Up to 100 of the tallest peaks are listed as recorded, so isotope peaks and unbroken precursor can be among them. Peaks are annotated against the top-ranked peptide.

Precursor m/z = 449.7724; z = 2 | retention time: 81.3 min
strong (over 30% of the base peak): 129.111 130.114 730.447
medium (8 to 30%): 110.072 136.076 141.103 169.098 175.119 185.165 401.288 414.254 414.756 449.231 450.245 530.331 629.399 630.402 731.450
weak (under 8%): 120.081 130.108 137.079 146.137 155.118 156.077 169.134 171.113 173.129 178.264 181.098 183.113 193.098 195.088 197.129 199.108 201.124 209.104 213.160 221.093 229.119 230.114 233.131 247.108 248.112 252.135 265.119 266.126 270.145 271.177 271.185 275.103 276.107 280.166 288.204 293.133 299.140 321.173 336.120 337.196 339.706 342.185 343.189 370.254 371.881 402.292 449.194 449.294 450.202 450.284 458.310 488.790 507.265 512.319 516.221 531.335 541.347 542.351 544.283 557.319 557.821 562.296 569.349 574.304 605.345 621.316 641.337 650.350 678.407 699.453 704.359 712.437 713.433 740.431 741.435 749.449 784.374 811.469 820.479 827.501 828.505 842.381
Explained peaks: 175.119: y(1) | 288.204: y(2) | 401.288: y(3) | 530.331: y(4) | 629.399: y(5) | 730.447: y(6) | 827.501: y(7) | 414.254: y(7)++ | 169.098: b(2) | 270.145: b(3) | 271.177: y(2)-NH3 | 512.319: y(4)-H2O | 712.437: y(6)-H2O | 252.135: b(3)-H2O | 141.103: a(2) | 402.292: y(3) isotope | 414.756: y(7)++ isotope | 531.335: y(4) isotope | 630.402: y(5) isotope | 713.433: y(6)-H2O isotope | 731.450: y(6) isotope | 828.505: y(7) isotope
Proposed peptide: APTVEILR
How sure: 99%
Modifications: none
Chemical formula: C40H71N11O12
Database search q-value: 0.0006
Residues the ladder does not order: none

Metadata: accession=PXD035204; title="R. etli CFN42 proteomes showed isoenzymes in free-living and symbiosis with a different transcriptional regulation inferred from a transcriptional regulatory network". Sample origin: Rhizobium etli CFN 42. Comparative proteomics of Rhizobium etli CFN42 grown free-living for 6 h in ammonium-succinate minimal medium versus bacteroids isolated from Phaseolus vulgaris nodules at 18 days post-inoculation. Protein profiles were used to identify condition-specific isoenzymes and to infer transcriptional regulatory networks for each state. Recorded for this sample: strain: CFN42; material: free-living cells; setting: free-living culture; time: 6 h growth; medium: minimal medium with ammonium chloride and succinate. The digestion used trypsin. The peptide ions were fragmented by HCD; the mass spectrometer was LTQ.